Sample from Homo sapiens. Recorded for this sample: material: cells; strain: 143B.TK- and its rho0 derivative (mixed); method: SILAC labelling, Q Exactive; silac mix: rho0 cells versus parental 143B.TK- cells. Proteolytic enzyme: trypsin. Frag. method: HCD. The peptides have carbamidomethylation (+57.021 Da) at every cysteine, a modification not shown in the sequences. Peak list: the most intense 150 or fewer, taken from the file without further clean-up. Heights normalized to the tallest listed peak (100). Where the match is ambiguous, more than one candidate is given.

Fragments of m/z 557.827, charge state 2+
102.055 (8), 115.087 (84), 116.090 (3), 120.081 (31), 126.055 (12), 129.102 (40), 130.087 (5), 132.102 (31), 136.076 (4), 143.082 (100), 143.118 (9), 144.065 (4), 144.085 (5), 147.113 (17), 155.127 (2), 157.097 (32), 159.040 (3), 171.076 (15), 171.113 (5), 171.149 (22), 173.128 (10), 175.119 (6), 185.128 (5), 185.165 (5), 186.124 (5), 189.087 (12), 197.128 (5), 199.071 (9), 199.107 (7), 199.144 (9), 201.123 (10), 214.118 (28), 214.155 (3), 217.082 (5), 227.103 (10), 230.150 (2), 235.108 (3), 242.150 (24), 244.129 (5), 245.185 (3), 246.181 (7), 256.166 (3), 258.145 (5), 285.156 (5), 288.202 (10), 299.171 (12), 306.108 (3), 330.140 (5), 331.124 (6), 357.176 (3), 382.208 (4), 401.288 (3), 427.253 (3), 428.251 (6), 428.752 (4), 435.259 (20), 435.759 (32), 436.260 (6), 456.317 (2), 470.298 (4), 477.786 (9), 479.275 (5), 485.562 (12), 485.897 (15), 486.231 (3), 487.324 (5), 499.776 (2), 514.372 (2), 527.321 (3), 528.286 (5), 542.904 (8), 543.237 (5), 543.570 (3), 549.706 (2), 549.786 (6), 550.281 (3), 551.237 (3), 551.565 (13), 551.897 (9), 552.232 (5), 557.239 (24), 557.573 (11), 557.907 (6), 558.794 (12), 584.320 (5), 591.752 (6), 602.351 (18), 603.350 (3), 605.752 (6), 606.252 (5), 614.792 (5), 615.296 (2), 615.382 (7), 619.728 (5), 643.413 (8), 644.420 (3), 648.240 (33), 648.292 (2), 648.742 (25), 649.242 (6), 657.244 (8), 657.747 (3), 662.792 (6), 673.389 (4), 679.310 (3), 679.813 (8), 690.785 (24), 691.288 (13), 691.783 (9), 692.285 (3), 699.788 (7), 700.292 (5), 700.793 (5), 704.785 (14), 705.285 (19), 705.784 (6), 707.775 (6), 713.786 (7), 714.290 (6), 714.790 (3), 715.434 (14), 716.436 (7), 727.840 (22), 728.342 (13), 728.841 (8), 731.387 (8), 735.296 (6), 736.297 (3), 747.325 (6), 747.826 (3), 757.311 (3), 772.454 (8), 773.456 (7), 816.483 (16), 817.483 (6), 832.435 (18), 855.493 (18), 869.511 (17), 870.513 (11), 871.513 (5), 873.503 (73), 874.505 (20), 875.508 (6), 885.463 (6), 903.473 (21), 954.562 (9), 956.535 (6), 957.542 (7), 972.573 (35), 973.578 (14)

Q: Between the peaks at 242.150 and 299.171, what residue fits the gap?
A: The match is glycine (G): gap 57.021, residue mass 57.021.

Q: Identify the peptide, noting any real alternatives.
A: [Carbamyl]-VVGTIDQLVK, probability 0.99

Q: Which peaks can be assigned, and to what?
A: 115.087: a1 | 116.090: a1 isotope | 129.102: y1-H2O | 130.087: y1-NH3 | 143.082: b1 | 144.085: b1 isotope | 147.113: y1 | 214.155: a2 | 242.150: b2 | 246.181: y2 | 258.145: int(VGT) | 299.171: b3 | 357.176: int(IDQ) | 382.208: b4-H2O | 428.251: y8-H2O++ | 428.752: y8-H2O++ isotope | 470.298: y4-NH3 | 477.786: y9-H2O++ | 487.324: y4 | 602.351: y5 | 603.350: y5 isotope | 715.434: y6 | 716.436: y6 isotope | 816.483: y7 | 817.483: y7 isotope | 855.493: y8-H2O | 873.503: y8 | 874.505: y8 isotope | 875.508: y8 2nd isotope | 954.562: y9-H2O | 972.573: y9 | 973.578: y9 isotope